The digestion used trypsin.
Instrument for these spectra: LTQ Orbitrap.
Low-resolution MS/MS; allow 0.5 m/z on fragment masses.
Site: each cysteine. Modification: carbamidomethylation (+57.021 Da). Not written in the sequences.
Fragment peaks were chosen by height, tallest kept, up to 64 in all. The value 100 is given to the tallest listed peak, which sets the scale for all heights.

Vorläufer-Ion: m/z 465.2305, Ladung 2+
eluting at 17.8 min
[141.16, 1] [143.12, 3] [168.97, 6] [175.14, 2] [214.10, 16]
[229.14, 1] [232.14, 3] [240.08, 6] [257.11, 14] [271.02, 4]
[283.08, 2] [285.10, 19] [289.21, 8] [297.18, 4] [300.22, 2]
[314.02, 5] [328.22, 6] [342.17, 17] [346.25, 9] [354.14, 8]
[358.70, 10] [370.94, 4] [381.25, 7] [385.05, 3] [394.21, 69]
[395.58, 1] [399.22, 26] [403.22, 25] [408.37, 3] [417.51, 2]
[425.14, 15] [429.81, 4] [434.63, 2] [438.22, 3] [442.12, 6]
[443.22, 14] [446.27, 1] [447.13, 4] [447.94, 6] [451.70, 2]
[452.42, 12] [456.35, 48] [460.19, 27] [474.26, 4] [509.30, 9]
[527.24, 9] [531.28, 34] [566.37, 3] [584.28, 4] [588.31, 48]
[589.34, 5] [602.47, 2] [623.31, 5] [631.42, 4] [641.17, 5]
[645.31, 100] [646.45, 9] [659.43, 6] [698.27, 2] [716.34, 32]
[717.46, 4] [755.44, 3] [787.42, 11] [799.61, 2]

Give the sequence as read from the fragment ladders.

Precursor m/z = 465.2305, charge = 2+, neutral mass = 928.446 Da.

y-ion series, C-terminus onward, starting at 19.018 (water plus a proton):
y1 175.14: +156.12 = R
y2 232.14: +57.00 = G
y3 289.21: +57.07 = G
y5 474.26: +185.05 = a gap (could be A + N, or G + K/Q, in either order)
y6 531.28: +57.02 = G
y(n) 659.43: +128.15 = a gap (could be K/Q, or A + G, in either order)
y(n) 716.34: +56.91 = G
y(n) 787.42: +71.08 = A
How far from the last y ion to MH+? 142.03 = a gap consistent with A + A

Reading the b ions from the N-terminus, with a proton (1.007) as the start:
b2 143.12: +142.11 = a gap consistent with A + A
b3 214.10: +70.98 = A
b(n) 328.22: +114.12 = a gap consistent with N, or G + G
b(n) 399.22: +71.00 = A
b(n) 755.44: +356.22 = a gap, not read here
Delta (MH+ - H2O - last b): 156.00 = R

From b 328.22, y 659.43 and the neutral mass: 57.19 = G

Reading, N- to C-terminus: <gap 142.11>AGGAG<gap 185.05>GGR (unresolved stretches are given as masses).

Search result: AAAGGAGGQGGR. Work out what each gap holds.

AA weighs 142.074, for the gap of 142.11.
GQ weighs 185.080, for the gap of 185.05.
The peptide's calculated mass is 928.447 Da.

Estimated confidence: high
Annotation:
143.12	b2
175.14	y1
214.10	b3
232.14	y2
289.21	y3
300.22	a5
328.22	b5
358.70	y9++
381.25	b6-H2O
394.21	y10++
399.22	b6
429.81	y11++
438.22	b7-H2O
456.35	parent-H2O++
474.26	y5
531.28	y6
584.28	y7-H2O
623.31	b9-H2O
659.43	y8
716.34	y9
717.46	y9 isotope
755.44	b11
787.42	y10